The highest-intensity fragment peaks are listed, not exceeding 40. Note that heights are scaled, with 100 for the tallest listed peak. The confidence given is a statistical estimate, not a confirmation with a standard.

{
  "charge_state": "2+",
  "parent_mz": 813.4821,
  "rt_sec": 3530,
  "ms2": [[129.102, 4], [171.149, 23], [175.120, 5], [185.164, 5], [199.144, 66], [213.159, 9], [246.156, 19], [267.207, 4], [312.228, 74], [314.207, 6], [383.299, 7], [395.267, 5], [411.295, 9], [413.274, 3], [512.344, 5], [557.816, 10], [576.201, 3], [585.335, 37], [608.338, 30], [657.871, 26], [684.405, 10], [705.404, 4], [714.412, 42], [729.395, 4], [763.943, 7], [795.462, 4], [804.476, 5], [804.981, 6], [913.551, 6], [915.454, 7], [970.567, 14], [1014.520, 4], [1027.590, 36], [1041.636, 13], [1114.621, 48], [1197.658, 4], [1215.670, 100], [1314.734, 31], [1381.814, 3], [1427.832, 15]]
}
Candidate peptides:
1) VVLVTSGGTKVPLEAR | high
Molecular formula: C72H128N20O22; Share of listed intensity explained: 95%; Organism: Homo sapiens; Observed mass: 1624.950 Da
Annotated peaks:
175.120 → y1+
246.156 → y2+
585.335 → y5+
684.405 → y6+
913.551 → y8+
970.567 → y9+
1027.590 → y10+
1114.621 → y11+
557.816 → y11++
1215.670 → y12+
608.338 → y12++
1314.734 → y13+
657.871 → y13++
1427.832 → y14+
714.412 → y14++
763.943 → y15++
199.144 → b2+
312.228 → b3+
411.295 → b4+
512.344 → b5+
1041.636 → b11+
1197.658 → y12-H2O+
705.404 → y14-H2O++
171.149 → a2+
383.299 → a4+
804.476 → precursor-H2O++
185.164 → VL-CO internal
213.159 → VL internal
314.207 → LVT internal
413.274 → VLVT internal
804.981 → precursor-H2O++ iso1

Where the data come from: The specimen is from Homo sapiens. Proteolysis: trypsin. Fragmentation mode: HCD.